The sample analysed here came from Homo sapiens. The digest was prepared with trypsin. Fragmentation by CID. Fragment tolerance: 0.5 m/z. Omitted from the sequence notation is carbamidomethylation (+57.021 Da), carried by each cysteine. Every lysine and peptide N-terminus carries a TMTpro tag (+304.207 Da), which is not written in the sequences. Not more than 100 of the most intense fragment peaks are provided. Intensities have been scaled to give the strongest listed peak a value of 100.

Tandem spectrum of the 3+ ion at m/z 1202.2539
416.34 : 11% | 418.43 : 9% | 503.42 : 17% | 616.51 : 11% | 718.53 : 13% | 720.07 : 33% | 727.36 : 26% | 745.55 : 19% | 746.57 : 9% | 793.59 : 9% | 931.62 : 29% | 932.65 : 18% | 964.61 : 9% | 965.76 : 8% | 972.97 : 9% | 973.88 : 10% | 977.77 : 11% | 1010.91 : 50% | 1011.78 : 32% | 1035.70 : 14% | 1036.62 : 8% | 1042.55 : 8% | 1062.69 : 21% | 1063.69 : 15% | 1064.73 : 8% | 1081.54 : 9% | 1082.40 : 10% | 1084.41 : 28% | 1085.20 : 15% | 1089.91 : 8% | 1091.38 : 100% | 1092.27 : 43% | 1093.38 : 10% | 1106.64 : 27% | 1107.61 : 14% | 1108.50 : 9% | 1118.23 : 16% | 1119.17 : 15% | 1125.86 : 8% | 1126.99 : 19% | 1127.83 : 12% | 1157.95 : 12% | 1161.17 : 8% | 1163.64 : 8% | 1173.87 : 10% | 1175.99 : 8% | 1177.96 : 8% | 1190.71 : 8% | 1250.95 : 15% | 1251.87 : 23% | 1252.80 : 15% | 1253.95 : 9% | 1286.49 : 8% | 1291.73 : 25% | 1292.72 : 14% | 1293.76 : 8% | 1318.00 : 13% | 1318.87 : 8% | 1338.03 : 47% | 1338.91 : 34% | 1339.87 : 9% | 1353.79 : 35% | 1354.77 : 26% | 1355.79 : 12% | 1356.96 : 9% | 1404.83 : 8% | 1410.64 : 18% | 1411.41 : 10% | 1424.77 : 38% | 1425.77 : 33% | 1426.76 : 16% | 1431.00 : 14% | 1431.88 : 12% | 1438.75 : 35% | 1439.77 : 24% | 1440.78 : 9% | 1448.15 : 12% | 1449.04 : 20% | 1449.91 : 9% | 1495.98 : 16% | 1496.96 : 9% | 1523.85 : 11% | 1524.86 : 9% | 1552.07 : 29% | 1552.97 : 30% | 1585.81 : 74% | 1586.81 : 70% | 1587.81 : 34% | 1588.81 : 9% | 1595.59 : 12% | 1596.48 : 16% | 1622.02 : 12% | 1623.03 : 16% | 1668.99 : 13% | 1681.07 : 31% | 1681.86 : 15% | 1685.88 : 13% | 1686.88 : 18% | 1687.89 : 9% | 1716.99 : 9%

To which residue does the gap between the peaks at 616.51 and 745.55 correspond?
The residue matching the gap of 129.04 is glutamate (E), residue mass 129.04.

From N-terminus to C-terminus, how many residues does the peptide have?
31 amino acid residues.

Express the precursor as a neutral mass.
Evaluating 3 × (m/z − 1.00728) gives 3603.740 Da.

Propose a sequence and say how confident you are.
  LSGGDDDAAGQFFPEAAQVAYQMWELSAVAR (99%)

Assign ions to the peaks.
b19^2	1091.38
b13	1585.81
b13 isotope	1586.81
y18^2	1010.91
b23^2	1338.03
y12	1424.77
b12	1438.75
y11	1353.79
b12^2	720.07
y12 isotope	1425.77
y8	931.62
b26^2	1552.07
y19^2	1084.41
b9	1106.64
y11 isotope	1354.77
b11	1291.73
b12 isotope	1439.77
y9	1062.69
y7	745.55
y8 isotope	932.65
y5	503.42
y9 isotope	1063.69
b8	1035.70
b9 isotope	1107.61
b24^2	1431.00
b11 isotope	1292.72
y20^2	1157.95
b28-H2O^2	1622.02
b27^2	1595.59
y4	416.34
y6	616.51
b17^2	977.77
y13	1523.85
y13 isotope	1524.86
b7	964.61
y7 isotope	746.57
b1	418.43
b10	1163.64
y10	1190.71
b8 isotope	1036.62

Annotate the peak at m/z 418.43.
At m/z 418.43: b1, corresponding to the first residue (L), charge 1+.